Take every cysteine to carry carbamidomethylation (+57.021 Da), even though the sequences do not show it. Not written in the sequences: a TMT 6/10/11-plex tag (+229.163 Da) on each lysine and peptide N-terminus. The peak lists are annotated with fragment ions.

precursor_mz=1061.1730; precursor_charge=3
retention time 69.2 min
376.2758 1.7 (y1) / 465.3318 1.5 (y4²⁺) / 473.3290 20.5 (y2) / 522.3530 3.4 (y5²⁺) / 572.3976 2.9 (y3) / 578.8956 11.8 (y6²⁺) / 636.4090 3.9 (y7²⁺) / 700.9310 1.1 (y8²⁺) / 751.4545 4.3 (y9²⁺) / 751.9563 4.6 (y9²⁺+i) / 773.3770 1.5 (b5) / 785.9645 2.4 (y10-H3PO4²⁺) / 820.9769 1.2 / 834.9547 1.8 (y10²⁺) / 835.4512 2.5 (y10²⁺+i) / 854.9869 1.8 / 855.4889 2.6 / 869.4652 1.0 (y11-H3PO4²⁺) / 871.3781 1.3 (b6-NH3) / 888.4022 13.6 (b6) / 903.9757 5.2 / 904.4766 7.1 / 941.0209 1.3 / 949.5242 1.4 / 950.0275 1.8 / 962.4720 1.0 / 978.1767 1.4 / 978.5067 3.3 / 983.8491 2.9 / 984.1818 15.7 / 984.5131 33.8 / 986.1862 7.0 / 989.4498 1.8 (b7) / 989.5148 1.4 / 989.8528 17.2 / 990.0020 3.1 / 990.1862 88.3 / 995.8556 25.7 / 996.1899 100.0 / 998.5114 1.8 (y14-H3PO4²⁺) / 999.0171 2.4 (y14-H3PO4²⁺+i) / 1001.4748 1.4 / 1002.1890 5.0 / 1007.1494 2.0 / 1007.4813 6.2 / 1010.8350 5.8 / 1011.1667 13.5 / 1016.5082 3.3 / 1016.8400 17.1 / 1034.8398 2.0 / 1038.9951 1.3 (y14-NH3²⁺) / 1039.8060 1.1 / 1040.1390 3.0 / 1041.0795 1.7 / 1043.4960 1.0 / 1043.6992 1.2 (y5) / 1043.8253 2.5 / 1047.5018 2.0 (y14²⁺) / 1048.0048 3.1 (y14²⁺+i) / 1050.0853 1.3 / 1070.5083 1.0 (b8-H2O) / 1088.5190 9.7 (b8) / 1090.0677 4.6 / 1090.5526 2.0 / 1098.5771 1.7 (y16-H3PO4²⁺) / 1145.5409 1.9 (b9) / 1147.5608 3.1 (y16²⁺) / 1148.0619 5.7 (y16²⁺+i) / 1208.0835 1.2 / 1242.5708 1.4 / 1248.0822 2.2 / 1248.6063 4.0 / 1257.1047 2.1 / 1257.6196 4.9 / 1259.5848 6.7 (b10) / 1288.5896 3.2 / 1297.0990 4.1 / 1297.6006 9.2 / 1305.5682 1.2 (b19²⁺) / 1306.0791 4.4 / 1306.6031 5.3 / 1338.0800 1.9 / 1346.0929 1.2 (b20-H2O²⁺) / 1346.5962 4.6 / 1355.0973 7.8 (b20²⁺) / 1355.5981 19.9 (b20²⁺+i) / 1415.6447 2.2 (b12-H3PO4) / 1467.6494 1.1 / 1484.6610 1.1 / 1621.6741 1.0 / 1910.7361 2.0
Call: NSNNNDTVGNSS[Phospho]S[Phospho]TEDINKVPK (confidence 90%); else NSNNNDTVGNSS[Phospho]ST[Phospho]EDINKVPK (confidence 5%)
These differ only in where the modification sits.
Mass error: +0.8 ppm
Intensity explained: 26%
Protein's organism: Plasmodium falciparum
Neutral mass: 3180.497 Da

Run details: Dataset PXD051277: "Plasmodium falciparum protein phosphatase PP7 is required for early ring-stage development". The sample was sourced from Plasmodium falciparum 3D7. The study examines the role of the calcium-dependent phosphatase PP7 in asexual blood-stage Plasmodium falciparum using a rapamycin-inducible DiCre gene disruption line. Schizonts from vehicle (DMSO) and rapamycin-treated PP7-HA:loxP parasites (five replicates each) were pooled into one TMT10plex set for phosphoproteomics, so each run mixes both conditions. Sample details: strain: 3D7 DiCre PP7-HA:loxP; material: schizonts (saponin-lysed parasite pellet); medium: RPMI 1640 with Albumax II in human erythrocytes; extract: SMOAC phosphopeptide enrichment, basic reversed-phase fractionation; tmt channels: vehicle (DMSO) vs rapamycin-induced PP7 disruption, 5 each; fraction: fraction 4. Enzymatic digestion was performed using trypsin. Fragmentation: CID; instrument: Orbitrap Eclipse.